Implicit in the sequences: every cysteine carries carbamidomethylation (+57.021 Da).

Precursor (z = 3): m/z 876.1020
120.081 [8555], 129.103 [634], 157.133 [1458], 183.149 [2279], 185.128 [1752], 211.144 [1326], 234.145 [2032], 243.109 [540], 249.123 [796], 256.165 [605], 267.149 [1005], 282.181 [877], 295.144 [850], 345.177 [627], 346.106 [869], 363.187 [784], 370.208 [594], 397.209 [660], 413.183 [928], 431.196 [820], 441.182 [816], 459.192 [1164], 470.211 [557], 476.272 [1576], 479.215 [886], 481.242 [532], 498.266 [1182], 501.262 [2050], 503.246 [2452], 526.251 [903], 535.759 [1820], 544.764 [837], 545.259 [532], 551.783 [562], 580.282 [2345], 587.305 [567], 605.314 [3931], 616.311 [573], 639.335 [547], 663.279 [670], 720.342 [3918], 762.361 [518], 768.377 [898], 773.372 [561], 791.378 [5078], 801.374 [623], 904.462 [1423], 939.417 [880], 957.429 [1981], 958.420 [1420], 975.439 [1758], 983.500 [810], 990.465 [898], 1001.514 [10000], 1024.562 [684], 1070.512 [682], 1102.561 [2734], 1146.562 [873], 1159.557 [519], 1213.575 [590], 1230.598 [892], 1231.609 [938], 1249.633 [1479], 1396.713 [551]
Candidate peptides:
- ALANQSTDSSIAAFFTPIAN[Deamidated]ELESK | firm
Explained intensity: 77% | Bond coverage: 18 of 24 | Neutral mass: 2625.284 Da
Fragment matches:
Imm-F	120.081
y1-H2O	129.103
a2	157.133
internal PI-CO	183.149
b2	185.128
internal PI	211.144
y2	234.145
internal NQ	243.109
internal FT	249.123
b3	256.165
internal FF-CO	267.149
internal PIA	282.181
internal FF	295.144
y3-H2O	345.177
y3	363.187
b4	370.208
internal PIAN[Deamidated]	397.209
y4	476.272
b5-NH3	481.242
b5	498.266
y9++	501.262
internal PIAN[Deamidated]E	526.251
y10++	551.783
y5-H2O	587.305
y5	605.314
y11-H2O++	616.311
internal PIAN[Deamidated]EL	639.335
y6	720.342
y7-H2O	773.372
y7	791.378
b8	801.374
y8	904.462
b10-H2O	957.429
b10	975.439
y9-H2O	983.500
y9	1001.514
b11-H2O	1070.512
y10	1102.561
b12	1159.557
b13-NH3	1213.575
b13	1230.598
y11-H2O	1231.609
y11	1249.633

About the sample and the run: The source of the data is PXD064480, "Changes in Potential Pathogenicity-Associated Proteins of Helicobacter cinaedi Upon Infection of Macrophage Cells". Derived from Helicobacter cinaedi CCUG 18818 = ATCC BAA-847. Recorded for this sample: strain: ATCC BAA-847. For digestion, trypsin was used. Analysis was carried out on Q Exactive HF.